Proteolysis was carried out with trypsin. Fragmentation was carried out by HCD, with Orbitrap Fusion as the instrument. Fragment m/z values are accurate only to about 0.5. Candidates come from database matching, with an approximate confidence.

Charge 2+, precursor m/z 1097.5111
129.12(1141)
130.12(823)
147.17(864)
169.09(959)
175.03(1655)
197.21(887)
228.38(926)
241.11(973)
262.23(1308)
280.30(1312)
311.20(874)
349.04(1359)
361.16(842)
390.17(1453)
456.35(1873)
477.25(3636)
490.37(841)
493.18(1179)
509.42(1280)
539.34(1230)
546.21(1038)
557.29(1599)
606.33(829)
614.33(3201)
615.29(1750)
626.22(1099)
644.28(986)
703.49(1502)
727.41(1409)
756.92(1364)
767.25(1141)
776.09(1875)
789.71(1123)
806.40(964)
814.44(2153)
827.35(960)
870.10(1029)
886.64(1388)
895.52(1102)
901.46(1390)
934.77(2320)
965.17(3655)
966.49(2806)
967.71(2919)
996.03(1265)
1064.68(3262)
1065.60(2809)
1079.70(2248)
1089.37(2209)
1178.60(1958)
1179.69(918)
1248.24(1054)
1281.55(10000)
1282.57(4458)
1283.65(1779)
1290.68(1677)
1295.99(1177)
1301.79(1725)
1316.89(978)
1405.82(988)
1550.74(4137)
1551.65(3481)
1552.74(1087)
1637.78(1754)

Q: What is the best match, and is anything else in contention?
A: GDSPVTSPFQNYSSIHSQSR
Confidence: 99%
Next best: n/a

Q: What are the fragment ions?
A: y13 = 1550.74, y4 = 477.25, y13 13C = 1551.65, y9 = 1064.68, y5 = 614.33, y9 13C = 1065.60, y7 = 814.44, y10 = 1178.60, y13++ = 776.09, b5 = 456.35, y14 = 1637.78, y1 = 175.03, b6 = 557.29, y3 = 390.17, y6 = 727.41, y8 = 901.46, y2 = 262.23, b6-H2O = 539.34, b7-H2O = 626.22, y15++ = 870.10, b7 = 644.28, y10 13C = 1179.69

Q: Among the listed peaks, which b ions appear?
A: b5, b6 and b7.

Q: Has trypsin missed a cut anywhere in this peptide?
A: None present.

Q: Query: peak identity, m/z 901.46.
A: At m/z 901.46 the ion is y8, which denotes the last 8 residues (SSIHSQSR), charge 1+.

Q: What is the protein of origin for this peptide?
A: Anaphase-promoting complex subunit 1 (ANAPC1, Q9H1A4), residues 311 to 330.